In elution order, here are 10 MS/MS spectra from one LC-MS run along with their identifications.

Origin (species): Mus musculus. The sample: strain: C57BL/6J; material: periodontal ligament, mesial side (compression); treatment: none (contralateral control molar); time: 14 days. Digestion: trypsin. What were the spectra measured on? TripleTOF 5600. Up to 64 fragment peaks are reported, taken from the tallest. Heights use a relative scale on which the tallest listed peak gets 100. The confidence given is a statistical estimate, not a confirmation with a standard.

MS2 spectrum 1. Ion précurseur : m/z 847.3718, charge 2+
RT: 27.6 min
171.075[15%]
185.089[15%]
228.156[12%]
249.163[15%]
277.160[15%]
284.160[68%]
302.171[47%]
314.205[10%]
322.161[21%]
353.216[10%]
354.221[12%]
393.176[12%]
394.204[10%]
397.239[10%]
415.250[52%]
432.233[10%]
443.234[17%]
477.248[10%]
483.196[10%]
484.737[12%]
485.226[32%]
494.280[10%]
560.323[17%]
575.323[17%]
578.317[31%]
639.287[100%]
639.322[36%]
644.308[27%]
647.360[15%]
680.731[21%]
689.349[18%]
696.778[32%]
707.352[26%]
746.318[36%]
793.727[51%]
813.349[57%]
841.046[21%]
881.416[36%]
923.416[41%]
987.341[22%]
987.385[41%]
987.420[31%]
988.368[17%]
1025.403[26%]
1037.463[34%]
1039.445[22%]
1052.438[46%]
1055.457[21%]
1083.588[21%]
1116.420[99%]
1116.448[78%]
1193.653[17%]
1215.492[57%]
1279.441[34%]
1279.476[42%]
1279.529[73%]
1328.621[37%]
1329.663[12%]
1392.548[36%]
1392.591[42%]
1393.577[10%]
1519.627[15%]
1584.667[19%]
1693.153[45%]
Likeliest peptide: TTVLYEC[+71.0371]C[+71.0371]PGYM[+15.9949]R [fairly high]
Taxon: Mus musculus
Peak labels:
y5+ 639.287
y8+ 1116.420
b3-H2O+ 284.160
y6+ 813.349
y9-CH4SO+ 1215.492
b4+ 415.250
b3+ 302.171
y10+ 1392.591
y9+ 1279.476
y7+ 987.385
y11++ 746.318
b7+ 881.416
b8-H2O+ 1037.463
y3+ 485.226
y10++ 696.778
b5+ 578.317
b6+ 707.352
b8+ 1055.457
b6-H2O+ 689.349
b2-H2O+ 185.089
b12+ 1519.627
TVL internal 314.205
b4-H2O+ 397.239

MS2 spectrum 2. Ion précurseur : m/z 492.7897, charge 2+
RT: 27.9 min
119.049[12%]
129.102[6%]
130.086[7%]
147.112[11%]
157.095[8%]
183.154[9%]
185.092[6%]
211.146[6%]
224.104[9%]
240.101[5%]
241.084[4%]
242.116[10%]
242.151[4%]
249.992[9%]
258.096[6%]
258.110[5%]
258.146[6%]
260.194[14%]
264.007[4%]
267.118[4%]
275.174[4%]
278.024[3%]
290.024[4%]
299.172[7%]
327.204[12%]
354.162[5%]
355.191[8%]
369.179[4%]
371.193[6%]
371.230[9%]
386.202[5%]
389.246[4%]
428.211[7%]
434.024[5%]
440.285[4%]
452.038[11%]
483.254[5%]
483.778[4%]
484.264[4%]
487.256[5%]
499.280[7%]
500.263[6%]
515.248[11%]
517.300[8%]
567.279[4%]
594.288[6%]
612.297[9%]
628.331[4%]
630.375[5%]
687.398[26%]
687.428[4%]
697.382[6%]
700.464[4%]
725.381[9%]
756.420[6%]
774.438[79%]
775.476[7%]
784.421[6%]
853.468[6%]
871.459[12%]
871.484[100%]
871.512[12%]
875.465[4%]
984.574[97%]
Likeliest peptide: IPSGLQELK [high]
Modifications: none
Precursor mass error: -0.3 ppm
Share of listed intensity explained: 69%
Backbone bonds with an ion: 8 of 8
Taxon: Mus musculus
Peak labels:
y8+ 871.484
parent+ 984.574
y7+ 774.438
y6+ 687.398
y2+ 260.194
y1+ 147.112
PSGLQE internal 612.297
y3-H2O+ 371.230
b7+ 725.381
b4+ 355.191
y4+ 517.300
PS-CO internal 157.095
GLQ internal 299.172
y1-NH3+ 130.086
GLQE internal 428.211
y4-H2O+ 499.280
a7+ 697.382
LQE internal 371.193
y7-H2O+ 756.420
PS internal 185.092
y4-NH3+ 500.263
y1-H2O+ 129.102
b2+ 211.146
y8-H2O+ 853.468
PSGLQ internal 483.254
y5+ 630.375
SGLQ internal 386.202
y3+ 389.246
parent-H2O++ 483.778
parent-NH3++ 484.264

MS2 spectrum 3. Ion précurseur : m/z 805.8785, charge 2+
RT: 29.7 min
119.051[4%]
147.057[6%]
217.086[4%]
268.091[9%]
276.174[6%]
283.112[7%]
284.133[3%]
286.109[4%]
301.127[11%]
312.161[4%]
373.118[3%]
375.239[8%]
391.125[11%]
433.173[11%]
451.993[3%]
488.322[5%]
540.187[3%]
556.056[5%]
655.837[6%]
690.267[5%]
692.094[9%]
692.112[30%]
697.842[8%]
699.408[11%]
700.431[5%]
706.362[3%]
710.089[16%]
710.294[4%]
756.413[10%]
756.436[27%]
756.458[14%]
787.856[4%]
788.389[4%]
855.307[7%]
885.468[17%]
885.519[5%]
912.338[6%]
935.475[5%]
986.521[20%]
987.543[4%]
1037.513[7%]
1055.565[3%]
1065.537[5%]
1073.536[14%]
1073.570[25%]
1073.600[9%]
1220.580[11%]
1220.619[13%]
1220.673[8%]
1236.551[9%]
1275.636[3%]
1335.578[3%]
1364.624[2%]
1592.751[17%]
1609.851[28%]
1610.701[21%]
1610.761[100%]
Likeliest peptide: DTC[+71.0371]FSTEGPNLVTR [fairly high]
Taxon: Mus musculus
Peak labels:
y7+ 756.436
y10+ 1073.570
y9+ 986.521
y8+ 885.468
y11+ 1220.619
y6+ 699.408
b3+ 391.125
y12++ 697.842
y3+ 375.239
b7+ 855.307
b8+ 912.338
y4+ 488.322
b2+ 217.086
b3-H2O+ 373.118
y10-H2O+ 1055.565
b12+ 1335.578

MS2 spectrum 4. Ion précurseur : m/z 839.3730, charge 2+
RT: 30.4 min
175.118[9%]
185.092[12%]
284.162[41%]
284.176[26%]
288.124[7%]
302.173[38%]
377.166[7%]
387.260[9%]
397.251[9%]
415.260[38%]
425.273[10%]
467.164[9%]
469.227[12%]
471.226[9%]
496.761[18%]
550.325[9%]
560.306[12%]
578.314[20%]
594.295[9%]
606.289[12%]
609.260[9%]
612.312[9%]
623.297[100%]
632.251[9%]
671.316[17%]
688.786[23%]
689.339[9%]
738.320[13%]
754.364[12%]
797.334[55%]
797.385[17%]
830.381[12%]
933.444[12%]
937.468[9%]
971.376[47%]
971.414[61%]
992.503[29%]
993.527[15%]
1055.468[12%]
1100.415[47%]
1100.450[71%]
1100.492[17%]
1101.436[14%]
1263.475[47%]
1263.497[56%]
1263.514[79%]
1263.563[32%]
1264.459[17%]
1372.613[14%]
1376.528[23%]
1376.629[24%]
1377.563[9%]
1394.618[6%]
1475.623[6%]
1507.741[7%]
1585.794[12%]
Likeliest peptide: TTVLYEC[+71.0371]C[+71.0371]PGYMR [fairly high]
Taxon: Mus musculus
Peak labels:
y5+ 623.297
y9+ 1263.497
y6+ 797.334
y8+ 1100.415
y7+ 971.376
b3-H2O+ 284.162
b3+ 302.173
b4+ 415.260
y10++ 688.786
b5+ 578.314
b11+ 1372.613
y11++ 738.320
parent-H2O++ 830.381
b5-H2O+ 560.306
b8+ 1055.468
b2-H2O+ 185.092
y3+ 469.227
b6-H2O+ 689.339
y1+ 175.118
b4-H2O+ 397.251
a4+ 387.260
a5+ 550.325
y9++ 632.251
y11+ 1475.623

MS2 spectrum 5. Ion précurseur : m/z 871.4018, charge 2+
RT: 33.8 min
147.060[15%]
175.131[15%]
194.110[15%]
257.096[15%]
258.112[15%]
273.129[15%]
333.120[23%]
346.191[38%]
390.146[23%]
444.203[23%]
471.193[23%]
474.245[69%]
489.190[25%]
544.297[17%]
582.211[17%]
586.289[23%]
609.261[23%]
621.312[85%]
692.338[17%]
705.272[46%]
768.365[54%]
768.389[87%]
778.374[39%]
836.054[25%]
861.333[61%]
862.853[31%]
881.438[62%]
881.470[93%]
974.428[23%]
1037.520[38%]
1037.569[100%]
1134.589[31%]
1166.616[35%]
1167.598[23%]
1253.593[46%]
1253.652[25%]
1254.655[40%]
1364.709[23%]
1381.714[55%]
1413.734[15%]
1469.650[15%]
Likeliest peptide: GEC[+71.0371]QSEGVLFFQGNR [fairly high]
Peak labels:
y9+ 1037.569
y7+ 881.470
y6+ 768.389
y5+ 621.312
y4+ 474.245
b8+ 861.333
y12+ 1381.714
y13++ 778.374
y3+ 346.191
y10+ 1166.616
y11+ 1253.652
a3+ 333.120
C[+71.0371]QS internal 390.146
b9+ 974.428

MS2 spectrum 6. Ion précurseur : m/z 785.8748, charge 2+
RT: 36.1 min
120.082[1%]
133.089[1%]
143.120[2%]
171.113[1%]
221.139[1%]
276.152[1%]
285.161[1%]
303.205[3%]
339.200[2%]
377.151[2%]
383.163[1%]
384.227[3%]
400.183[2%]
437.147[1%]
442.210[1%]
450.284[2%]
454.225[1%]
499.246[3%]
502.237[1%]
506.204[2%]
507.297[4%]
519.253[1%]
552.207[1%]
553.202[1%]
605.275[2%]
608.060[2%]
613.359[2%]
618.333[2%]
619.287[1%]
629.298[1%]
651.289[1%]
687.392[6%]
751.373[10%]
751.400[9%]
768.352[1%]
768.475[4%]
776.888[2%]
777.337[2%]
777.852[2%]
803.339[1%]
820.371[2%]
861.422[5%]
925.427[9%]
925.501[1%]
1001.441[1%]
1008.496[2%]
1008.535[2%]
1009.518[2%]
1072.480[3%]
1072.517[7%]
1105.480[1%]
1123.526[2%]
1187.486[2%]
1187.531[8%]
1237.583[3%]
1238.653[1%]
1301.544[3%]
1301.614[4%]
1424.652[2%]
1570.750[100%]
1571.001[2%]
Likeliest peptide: VGINDFC[+71.0371]PM[+15.9949]GFGVK [fairly high]
Taxon: Mus musculus
Peak labels:
parent+ 1570.750
y7+ 751.373
y8+ 925.427
y10+ 1187.531
y5+ 507.297
y11+ 1301.544
b5+ 499.246
y3+ 303.205
y9+ 1072.480
b4+ 384.227
y10-CH4SO+ 1123.526
y9-CH4SO+ 1008.496
b13+ 1424.652
PM[+15.9949]GFGV internal 605.275
b7+ 820.371
GIND internal 400.183
y11++ 651.289
y11-CH4SO++ 619.287
b6-NH3+ 629.298
b7-NH3+ 803.339
imm. F 120.082

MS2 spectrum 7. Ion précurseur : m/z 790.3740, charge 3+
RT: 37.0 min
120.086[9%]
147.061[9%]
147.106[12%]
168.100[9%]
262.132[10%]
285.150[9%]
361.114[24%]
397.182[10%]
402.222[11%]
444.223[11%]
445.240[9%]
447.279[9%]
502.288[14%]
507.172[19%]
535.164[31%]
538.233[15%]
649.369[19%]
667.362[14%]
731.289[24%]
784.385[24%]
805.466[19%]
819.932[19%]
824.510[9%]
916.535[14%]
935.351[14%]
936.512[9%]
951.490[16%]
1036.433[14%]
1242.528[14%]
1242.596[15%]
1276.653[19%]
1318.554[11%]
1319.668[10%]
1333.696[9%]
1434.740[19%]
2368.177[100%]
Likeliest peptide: C[+71.0371]DAC[+71.0371]PVGFTGPM[+15.9949]VQGVGINFAK [fairly high]
Taxon: Mus musculus
Peak labels:
b4+ 535.164
b3+ 361.114
b6+ 731.289
parent-H2O+++ 784.385
a4+ 507.172
y6+ 649.369
y8+ 805.466
y16++ 819.932
y12+ 1276.653
y14+ 1434.740
y13++ 667.362
b9+ 1036.433
a1+ 147.061
y13+ 1333.696

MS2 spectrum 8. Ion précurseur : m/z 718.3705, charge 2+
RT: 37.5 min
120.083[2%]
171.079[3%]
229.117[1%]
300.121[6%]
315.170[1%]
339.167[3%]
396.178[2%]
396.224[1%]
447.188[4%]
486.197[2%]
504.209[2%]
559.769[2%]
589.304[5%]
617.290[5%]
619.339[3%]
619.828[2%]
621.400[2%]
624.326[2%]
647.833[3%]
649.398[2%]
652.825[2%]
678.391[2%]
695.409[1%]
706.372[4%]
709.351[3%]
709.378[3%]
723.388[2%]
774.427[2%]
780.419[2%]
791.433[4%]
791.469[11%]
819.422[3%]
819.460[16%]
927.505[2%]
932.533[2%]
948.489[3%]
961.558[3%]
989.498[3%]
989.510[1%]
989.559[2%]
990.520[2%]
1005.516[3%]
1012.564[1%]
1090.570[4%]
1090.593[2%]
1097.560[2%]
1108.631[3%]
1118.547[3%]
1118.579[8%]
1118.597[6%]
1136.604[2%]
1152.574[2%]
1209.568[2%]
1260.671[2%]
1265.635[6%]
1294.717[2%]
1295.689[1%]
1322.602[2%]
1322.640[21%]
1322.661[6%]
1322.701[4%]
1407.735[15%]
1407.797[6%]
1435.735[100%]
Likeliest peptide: LGAM[Oxidation]VEISTEELK [fairly high]
Modifications: oxidation on M4
Precursor mass error: -0.8 ppm
Share of listed intensity explained: 17%
Backbone bonds with an ion: 6 of 12
Taxon: Mus musculus
Peak labels:
y7+ 819.460
y12+ 1322.661
y11+ 1265.635
a6+ 589.304
b6+ 617.290
y6+ 706.372
y8+ 948.489
y5+ 619.339
parent-H2O++ 709.378
y12-H2O++ 652.825
y11-H2O++ 624.326

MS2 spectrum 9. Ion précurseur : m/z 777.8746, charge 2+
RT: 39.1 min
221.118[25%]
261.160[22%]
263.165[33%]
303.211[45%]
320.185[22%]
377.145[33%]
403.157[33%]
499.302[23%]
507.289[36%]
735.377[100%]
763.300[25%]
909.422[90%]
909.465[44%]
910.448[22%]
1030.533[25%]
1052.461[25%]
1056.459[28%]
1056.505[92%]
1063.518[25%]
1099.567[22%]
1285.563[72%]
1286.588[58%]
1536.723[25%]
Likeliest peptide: VGINDFC[+71.0371]PMGFGVK [fairly high]
Taxon: Mus musculus
Peak labels:
y7+ 735.377
y9+ 1056.505
y8+ 909.422
y11+ 1285.563
y5+ 507.289
NDF internal 377.145

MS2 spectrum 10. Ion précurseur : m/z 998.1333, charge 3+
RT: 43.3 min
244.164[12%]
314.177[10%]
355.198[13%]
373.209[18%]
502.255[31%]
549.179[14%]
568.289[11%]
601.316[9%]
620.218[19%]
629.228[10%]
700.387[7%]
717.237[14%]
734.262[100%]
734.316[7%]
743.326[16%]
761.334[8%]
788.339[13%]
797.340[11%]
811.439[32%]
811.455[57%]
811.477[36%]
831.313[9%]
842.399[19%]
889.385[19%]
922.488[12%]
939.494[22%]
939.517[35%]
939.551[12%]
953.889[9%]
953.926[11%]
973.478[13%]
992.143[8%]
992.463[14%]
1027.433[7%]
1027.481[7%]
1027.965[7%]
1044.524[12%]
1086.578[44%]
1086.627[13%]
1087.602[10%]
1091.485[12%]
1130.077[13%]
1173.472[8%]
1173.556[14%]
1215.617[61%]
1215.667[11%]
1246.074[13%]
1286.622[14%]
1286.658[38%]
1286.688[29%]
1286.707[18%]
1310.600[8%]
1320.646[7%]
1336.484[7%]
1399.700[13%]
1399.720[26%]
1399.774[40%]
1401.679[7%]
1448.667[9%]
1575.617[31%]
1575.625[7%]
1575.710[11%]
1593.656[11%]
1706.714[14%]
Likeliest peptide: C[+71.0371]C[+71.0371]AEANPPAC[+71.0371]YGTVLAEFQPLVEEPK [fairly high]
Taxon: Mus musculus
Peak labels:
b6+ 734.262
y10+ 1215.617
y7+ 811.455
y9+ 1086.578
y11+ 1286.658
y8+ 939.517
y4+ 502.255
y12+ 1399.720
b5+ 620.218
y3+ 373.209
parent-NH3+++ 992.463
b15+ 1706.714
b4+ 549.179
b6-NH3+ 717.237
y20++ 1130.077
y3-H2O+ 355.198
y8-NH3+ 922.488
y2+ 244.164
b14+ 1593.656
y5+ 601.316
b7+ 831.313
parent-H2O+++ 992.143
b10+ 1173.472
y12++ 700.387
b14-H2O+ 1575.625